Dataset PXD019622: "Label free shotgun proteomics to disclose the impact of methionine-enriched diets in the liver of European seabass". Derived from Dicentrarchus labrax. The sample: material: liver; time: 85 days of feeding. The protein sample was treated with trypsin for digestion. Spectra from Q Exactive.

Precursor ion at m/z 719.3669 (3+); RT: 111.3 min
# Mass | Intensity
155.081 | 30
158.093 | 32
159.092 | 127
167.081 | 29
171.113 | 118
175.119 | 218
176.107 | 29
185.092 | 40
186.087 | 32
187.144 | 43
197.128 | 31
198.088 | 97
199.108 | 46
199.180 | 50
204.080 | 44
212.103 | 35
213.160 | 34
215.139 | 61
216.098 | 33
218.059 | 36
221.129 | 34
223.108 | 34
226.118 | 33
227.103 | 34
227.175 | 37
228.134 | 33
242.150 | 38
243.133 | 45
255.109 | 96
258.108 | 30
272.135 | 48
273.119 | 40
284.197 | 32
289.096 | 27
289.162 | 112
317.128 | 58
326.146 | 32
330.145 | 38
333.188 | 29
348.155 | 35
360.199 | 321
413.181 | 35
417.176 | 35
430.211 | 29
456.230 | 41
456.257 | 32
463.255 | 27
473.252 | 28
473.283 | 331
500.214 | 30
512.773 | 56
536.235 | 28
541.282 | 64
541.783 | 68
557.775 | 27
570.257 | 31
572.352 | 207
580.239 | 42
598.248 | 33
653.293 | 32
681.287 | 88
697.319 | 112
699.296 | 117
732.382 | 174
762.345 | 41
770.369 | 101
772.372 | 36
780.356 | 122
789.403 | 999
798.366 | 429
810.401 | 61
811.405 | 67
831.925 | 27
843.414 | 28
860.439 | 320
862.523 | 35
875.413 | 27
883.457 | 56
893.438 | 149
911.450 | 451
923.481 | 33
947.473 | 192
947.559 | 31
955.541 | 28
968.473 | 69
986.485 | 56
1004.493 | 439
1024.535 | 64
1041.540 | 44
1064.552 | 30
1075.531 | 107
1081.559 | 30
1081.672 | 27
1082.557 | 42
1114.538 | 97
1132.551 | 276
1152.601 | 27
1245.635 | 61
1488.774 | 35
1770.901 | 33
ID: TPSYSYVIIGAGSAGC(cam)VLANR
Match probability: 99%
Mods: carbamidomethylation on C16 | Chemical formula: C94H150N26O30S | Calculated monoisotopic mass: 2155.0732 Da | Intensity explained: 78% | Bond coverage: 17 of 20 | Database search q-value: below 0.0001 | Measured neutral mass: 2155.079 Da
Fragment assignments:
| m/z | ion |
|---|---|
| 158.09 | y1-NH3 |
| 167.08 | int. PS-H2O |
| 171.11 | a2 |
| 175.12 | y1 |
| 185.09 | int. PS |
| 186.09 | int. AN |
| 198.09 | int. AGS-H2O |
| 199.11 | b2 |
| 199.18 | int. II-CO |
| 213.16 | int. VI |
| 216.10 | int. AGS |
| 218.06 | int. GC(cam) |
| 227.18 | int. II |
| 242.15 | int. IGA |
| 272.14 | y2-NH3 |
| 273.12 | int. GAGS |
| 284.20 | int. IIG |
| 289.10 | int. AGC(cam) |
| 289.16 | y2 |
| 317.13 | int. GC(cam)V |
| 330.15 | int. PSY-H2O |
| 348.16 | int. PSY |
| 360.20 | y3 |
| 430.21 | int. GC(cam)VL |
| 456.26 | y4-NH3 |
| 463.26 | int. SYVI |
| 473.28 | y4 |
| 536.24 | b5 |
| 557.78 | y12-H2O(2+) |
| 572.35 | y5 |
| 598.25 | int. PSYSY |
| 681.29 | b6-H2O |
| 697.32 | int. PSYSYV |
| 699.30 | b6 |
| 732.38 | y6 |
| 770.37 | a7 |
| 772.37 | y7-NH3 |
| 780.36 | b7-H2O |
| 789.40 | y7 |
| 798.37 | b7 |
| 843.41 | y8-NH3 |
| 860.44 | y8 |
| 883.46 | a8 |
| 893.44 | b8-H2O |
| 911.45 | b8 |
| 947.47 | y9 |
| 986.49 | y10-H2O |
| 1004.49 | y10 |
| 1024.54 | b9 |
| 1075.53 | y11 |
| 1081.56 | b10 |
| 1114.54 | y12-H2O |
| 1132.55 | y12 |
| 1152.60 | b11 |
| 1245.64 | y13 |